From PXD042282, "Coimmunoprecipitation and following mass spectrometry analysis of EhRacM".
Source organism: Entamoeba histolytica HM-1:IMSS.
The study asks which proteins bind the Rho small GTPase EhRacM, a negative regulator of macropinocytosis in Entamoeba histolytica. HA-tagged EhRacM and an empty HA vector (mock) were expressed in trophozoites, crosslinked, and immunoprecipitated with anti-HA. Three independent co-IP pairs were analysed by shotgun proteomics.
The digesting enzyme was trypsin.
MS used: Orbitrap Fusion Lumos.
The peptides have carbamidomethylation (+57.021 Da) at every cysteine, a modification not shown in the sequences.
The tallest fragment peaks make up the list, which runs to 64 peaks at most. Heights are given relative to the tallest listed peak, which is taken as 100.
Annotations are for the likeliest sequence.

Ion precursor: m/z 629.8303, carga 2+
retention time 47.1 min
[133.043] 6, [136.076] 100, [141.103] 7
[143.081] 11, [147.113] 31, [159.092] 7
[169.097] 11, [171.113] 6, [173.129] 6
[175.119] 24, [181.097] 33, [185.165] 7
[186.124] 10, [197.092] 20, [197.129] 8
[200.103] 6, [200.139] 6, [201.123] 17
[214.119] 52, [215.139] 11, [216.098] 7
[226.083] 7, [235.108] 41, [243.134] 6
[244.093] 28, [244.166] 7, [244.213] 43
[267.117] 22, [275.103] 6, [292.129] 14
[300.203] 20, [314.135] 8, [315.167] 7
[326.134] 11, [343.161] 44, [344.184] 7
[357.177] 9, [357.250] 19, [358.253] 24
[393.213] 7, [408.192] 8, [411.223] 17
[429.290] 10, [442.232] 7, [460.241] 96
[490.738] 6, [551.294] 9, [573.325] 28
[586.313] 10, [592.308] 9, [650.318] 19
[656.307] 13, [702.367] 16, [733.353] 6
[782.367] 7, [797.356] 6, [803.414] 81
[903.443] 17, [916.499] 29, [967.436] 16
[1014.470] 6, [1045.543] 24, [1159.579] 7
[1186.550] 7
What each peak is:
mz,ion
147.113,y(1)
186.124,a(2)
197.092,b(2)-NH3
197.129,internal-IT-H2O
214.119,b(2)
215.139,internal-IT
216.098,internal-NE-CO
226.083,internal-NE-H2O
243.134,internal-EI
244.093,internal-NE
314.135,internal-PSE
315.167,a(3)
326.134,b(3)-NH3
343.161,b(3)
344.184,internal-EIT
357.177,internal-NEI
442.232,y(4)-H2O
460.241,y(4)
573.325,y(5)
702.367,y(6)
803.414,y(7)
916.499,y(8)
1045.543,y(9)
1159.579,y(10)
Peptide call: VNEITELPSEK
Est. probability: 99%
Share of listed intensity explained: 47%
Bonds covered: 8 of 10
From protein: Ccaat-box-binding transcription factor, putative (EHI_132370, C4M8Q0)
Protein positions: 357-367
Precursor neutral mass: 1257.646 Da